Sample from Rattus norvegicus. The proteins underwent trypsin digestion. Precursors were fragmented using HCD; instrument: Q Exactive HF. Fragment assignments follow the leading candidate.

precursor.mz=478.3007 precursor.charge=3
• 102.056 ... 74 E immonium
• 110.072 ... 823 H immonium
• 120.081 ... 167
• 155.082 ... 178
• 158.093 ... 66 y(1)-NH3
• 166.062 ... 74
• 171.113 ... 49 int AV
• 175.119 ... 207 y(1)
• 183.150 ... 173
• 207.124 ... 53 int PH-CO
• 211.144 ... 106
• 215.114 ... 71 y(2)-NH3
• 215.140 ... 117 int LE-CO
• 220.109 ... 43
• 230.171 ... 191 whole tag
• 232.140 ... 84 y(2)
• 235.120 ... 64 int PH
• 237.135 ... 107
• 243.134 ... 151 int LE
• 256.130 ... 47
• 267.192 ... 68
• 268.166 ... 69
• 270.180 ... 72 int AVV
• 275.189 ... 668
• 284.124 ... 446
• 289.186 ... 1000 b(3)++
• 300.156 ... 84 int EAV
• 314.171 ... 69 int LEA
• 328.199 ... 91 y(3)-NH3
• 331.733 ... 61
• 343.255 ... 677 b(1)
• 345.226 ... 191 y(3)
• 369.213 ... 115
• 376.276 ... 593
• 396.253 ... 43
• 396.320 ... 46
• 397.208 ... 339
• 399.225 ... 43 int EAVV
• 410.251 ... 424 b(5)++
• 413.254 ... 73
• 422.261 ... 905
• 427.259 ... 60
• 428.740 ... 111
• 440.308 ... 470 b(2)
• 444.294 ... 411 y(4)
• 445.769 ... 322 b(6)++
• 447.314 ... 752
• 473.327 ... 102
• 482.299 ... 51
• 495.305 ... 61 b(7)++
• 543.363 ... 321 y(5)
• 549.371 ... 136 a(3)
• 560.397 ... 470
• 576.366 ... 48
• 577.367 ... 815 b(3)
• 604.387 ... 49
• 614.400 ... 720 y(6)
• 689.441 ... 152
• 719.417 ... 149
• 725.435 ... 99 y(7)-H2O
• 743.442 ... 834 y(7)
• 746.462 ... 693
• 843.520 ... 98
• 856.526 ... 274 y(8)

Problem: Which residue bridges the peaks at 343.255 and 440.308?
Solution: The spacing of 97.053 matches proline (P), whose residue mass is 97.053.

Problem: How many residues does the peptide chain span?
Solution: 11 residues.

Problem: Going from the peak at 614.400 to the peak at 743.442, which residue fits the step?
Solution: The separation is 129.042, consistent with glutamate (E) at residue mass 129.043.

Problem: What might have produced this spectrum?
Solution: [TMT6plex]-LPHLEAVVIGR - almost certain, 99%

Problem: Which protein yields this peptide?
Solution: Aprataxin (Aptx, Q8K4H4), residues 18 to 28.

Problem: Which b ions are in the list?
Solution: b1, b2, b3, b5, b6 and b7.

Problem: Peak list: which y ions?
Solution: y1, y2, y3, y4, y5, y6, y7 and y8.

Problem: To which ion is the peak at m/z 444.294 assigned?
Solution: mz=444.294; ion=y(4); description=the last 4 residues (VIGR), charge 1+